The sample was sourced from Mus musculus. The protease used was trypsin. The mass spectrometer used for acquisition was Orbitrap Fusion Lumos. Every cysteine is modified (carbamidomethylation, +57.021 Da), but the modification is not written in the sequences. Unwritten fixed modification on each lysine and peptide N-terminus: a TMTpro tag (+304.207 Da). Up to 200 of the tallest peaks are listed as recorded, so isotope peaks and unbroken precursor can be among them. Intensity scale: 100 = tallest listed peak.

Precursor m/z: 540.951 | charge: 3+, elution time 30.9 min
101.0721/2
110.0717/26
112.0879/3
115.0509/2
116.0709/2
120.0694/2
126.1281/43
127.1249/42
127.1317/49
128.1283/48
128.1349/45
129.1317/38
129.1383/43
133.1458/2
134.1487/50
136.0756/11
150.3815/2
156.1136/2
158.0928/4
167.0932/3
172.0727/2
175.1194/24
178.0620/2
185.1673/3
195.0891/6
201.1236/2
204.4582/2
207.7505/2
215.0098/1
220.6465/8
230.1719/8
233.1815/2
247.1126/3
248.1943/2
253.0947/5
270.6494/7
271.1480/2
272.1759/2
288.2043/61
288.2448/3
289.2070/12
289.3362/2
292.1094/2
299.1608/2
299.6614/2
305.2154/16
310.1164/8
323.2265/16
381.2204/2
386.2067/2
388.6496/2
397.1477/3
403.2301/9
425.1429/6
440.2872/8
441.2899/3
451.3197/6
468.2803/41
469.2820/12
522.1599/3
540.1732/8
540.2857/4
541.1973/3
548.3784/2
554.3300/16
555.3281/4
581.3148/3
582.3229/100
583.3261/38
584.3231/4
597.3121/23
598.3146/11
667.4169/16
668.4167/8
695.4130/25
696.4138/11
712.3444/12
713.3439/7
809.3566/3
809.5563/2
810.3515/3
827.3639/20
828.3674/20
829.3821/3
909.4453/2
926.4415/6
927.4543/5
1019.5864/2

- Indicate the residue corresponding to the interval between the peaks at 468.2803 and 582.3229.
  The separation is 114.0426, consistent with asparagine (N) at residue mass 114.0429.

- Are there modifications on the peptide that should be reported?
  No modifications to list.

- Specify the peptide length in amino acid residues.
  Its length is 11 residues.

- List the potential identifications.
  YNLVDDGHDLR (secure, 99%)

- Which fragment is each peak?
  {"582.3229": "b2", "288.2043": "y2", "134.1487": "tag reporter", "127.1317": "tag reporter", "128.1283": "tag reporter", "128.1349": "tag reporter", "129.1383": "tag reporter", "126.1281": "tag reporter", "127.1249": "tag reporter", "468.2803": "b1", "583.3261": "b2 isotope", "129.1317": "tag reporter", "110.0717": "immonium H", "695.4130": "b3", "175.1194": "y1", "597.3121": "y5", "827.3639": "y7", "828.3674": "y7 isotope", "305.2154": "whole tag", "554.3300": "a2", "667.4169": "a3", "712.3444": "y6", "469.2820": "b1 isotope", "289.2070": "y2 isotope", "598.3146": "y5 isotope", "136.0756": "immonium Y", "696.4138": "b3 isotope", "403.2301": "y3", "440.2872": "a1", "310.1164": "DGH internal", "668.4167": "a3 isotope", "713.3439": "y6 isotope", "270.6494": "y4++", "425.1429": "DDGH internal", "195.0891": "GH internal", "926.4415": "y8", "253.0947": "HD internal", "555.3281": "a2 isotope", "158.0928": "y1-NH3", "810.3515": "y7-NH3", "167.0932": "GH-CO internal", "112.0879": "immonium R-NH3", "441.2899": "a1 isotope", "809.3566": "y7-H2O", "133.1458": "tag reporter", "386.2067": "y3-NH3", "271.1480": "y4++ isotope", "299.1608": "y5++"}

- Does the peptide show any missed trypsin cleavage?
  None.

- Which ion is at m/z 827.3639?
  The identity of the m/z 827.3639 peak is y7: the last 7 residues (DDGHDLR), charge 1+.